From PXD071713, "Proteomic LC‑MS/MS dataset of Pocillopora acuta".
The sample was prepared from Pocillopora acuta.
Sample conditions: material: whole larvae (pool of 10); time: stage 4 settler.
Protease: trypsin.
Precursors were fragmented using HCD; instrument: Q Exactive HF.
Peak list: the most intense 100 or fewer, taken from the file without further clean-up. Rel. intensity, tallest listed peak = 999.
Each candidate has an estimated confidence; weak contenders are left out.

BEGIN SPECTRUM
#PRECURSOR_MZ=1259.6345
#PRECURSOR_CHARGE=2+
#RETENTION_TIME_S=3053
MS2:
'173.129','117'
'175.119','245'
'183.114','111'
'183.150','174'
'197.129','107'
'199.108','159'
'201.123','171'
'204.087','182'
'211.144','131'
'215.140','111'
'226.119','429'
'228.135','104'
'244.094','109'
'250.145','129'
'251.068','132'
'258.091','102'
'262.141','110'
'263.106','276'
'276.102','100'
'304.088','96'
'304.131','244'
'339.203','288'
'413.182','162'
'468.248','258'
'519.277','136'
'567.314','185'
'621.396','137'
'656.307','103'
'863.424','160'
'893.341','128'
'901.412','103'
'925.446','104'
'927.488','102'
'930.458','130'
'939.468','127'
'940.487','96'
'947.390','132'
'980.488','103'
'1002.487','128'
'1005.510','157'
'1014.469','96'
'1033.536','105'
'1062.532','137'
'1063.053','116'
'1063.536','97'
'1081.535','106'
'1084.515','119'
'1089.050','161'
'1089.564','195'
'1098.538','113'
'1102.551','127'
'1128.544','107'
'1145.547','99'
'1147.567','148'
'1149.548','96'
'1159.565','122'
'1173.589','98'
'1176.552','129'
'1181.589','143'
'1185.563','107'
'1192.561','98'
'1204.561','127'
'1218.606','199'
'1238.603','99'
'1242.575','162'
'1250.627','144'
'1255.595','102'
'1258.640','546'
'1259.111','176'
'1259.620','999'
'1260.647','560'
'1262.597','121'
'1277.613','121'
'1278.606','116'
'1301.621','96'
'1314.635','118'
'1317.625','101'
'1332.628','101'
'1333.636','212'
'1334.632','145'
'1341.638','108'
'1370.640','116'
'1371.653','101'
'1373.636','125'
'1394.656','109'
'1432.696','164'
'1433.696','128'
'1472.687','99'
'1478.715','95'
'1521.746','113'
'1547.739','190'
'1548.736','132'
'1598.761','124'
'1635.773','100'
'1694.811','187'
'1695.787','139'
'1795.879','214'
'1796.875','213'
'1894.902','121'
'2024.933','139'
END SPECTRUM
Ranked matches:
#1 GVPQIEVTFDVDANGIMNVSAVDK, 90%
Chemical formula: C109H176N28O38S
Theoretical neutral mass: 2517.2421 Da
Error: +4.9 ppm
Bond coverage: 13 of 23
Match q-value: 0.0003
Measured neutral mass: 2517.254 Da
What each peak is:
ion	m/z
y2	262.141
y5	519.277
y8	863.424
y18-NH3^2	939.468
y10	1033.536
y11	1147.567
y22^2	1181.589
y12	1218.606
p-H2O^2	1250.627
p^2	1259.620
y13	1333.636
y13 isotope	1334.632
y14	1432.696
y14 isotope	1433.696
y15	1547.739
y15 isotope	1548.736
y16	1694.811
y17	1795.879
y17 isotope	1796.875
y18	1894.902